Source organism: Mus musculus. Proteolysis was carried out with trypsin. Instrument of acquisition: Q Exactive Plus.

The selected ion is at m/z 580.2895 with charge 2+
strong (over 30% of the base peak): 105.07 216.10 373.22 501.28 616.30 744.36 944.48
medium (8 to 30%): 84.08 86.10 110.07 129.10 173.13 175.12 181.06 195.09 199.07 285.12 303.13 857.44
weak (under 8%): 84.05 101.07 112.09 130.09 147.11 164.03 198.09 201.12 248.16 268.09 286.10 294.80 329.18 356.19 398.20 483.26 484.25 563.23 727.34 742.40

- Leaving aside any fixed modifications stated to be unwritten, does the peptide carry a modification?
  Nope.

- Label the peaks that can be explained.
  - imm. Q-NH3, 84.05
- imm. L/I, 86.10
- imm. Q, 101.07
- imm. R-NH3, 112.09
- SL-CO internal, 173.13
- y1, 175.12
- b2-H2O, 198.09
- b2-NH3, 199.07
- SL internal, 201.12
- b2, 216.10
- b3-H2O, 285.12
- b3-NH3, 286.10
- b3, 303.13
- QSL internal, 329.18
- y3-NH3, 356.19
- y3, 373.22
- b4-H2O, 398.20
- y4-H2O, 483.26
- y4-NH3, 484.25
- y4, 501.28
- y5, 616.30
- y6-NH3, 727.34
- y6, 744.36
- y7, 857.44
- y8, 944.48

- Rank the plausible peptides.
  SQSLQDQPTR [very strong, 99%]

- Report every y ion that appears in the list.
  y1, y3, y4, y5, y6, y7 and y8.

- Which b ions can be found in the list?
  b2 and b3.

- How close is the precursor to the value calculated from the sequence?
  The calculated m/z equals 580.2887; accordingly, the error equals +1.3 ppm.

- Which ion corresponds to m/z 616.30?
  Assignment for m/z 616.30: y5, i.e. the last 5 residues (DQPTR), charge 1+.